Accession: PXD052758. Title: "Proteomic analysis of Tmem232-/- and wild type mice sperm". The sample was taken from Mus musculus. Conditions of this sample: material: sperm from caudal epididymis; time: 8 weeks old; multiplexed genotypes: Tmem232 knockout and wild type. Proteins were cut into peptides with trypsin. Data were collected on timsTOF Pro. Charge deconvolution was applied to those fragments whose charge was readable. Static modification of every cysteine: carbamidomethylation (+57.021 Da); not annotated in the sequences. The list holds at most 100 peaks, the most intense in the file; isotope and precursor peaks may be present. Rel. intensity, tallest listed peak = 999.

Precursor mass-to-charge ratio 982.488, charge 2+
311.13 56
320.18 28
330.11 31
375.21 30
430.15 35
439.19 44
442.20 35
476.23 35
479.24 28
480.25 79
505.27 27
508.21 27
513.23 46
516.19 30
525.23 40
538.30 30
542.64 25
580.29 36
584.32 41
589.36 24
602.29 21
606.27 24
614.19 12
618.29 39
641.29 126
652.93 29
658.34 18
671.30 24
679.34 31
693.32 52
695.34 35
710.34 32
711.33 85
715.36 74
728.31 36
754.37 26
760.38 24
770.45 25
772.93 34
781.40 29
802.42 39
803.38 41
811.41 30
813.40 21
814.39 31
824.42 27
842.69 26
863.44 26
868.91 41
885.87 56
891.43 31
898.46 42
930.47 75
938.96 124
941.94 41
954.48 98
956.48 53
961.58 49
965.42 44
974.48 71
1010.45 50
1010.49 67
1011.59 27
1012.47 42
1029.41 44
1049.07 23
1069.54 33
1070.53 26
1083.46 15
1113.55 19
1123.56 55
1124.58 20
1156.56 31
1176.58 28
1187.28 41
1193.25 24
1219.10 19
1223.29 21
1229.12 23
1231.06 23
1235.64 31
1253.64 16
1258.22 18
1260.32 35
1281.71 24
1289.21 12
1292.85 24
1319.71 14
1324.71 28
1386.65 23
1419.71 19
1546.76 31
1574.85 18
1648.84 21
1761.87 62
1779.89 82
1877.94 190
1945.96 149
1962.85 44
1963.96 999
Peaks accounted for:
* 479.24 = y_5
* 580.29 = y_6 +T
* 711.33 = y_7 +M
* 824.42 = y_8 +I
* 1010.49 = y_10 +EG
* 1123.56 = y_11 +L
* 1779.89 = y_18
* 938.96 = y_19++ +P
* 513.23 = b_6
* 641.29 = b_7 +Q
* 728.31 = b_8 +S
* 954.48 = b_10 +LL
* 1253.64 = b_13 +EGI
* 693.32 = y_7-H2O
* 863.44 = y_9-H2O
* 1761.87 = y_18-H2O
* 930.47 = y_19-NH3++
* 1235.64 = b_13-H2O
* 1963.96 = prec
Proposed peptides:
1. SPPSGSQSLLEGIMTASSSK (99%)
Formula: C81H138N22O32S; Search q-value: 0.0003; Taxon: Mus musculus; Order not fixed by the main ion series: P3-S6, E11-G12, A16-K20